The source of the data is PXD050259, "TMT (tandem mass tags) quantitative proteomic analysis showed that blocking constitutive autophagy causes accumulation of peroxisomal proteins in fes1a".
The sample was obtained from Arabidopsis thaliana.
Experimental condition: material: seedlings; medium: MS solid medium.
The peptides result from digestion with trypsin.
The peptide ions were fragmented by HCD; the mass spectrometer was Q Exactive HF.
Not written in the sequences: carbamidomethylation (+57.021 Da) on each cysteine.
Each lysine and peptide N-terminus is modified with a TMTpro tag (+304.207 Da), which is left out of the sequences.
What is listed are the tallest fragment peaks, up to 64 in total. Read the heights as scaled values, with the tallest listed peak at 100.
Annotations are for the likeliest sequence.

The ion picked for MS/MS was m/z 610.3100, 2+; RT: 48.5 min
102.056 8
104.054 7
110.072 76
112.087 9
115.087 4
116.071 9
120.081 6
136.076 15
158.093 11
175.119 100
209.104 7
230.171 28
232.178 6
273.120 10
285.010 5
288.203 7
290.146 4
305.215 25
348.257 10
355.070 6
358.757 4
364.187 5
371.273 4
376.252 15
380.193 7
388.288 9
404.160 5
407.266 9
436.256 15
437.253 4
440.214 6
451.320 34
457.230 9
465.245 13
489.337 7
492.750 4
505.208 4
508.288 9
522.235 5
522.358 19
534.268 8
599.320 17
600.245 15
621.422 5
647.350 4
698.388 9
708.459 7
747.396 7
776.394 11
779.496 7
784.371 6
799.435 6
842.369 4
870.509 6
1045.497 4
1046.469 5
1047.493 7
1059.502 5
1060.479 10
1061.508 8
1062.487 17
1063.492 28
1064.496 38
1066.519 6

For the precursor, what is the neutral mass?
From (m/z − 1.00728) × 2 we get 1218.605 Da.

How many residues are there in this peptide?
7 residues.

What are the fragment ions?
* 175.119 = y1+
* 305.215 = intact tag
* 599.320 = b2+
* 136.076 = imm Y
* 436.256 = b1+
* 158.093 = y1-NH3+
* 273.120 = y2-NH3+
* 698.388 = b3+
* 112.087 = imm R-NH3
* 104.054 = imm M
* 799.435 = b4+
* 784.371 = y6+
* 522.235 = y4+
* 404.160 = y3-NH3+
* 364.187 = internal-YVT
* 290.146 = y2+
* 505.208 = y4-NH3+
* 1045.497 = b6+

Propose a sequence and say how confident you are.
MYVTMDR (99%)

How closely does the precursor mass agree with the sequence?
m/z (calc) = 610.3104; error = -0.6 ppm.

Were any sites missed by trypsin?
The peptide contains none.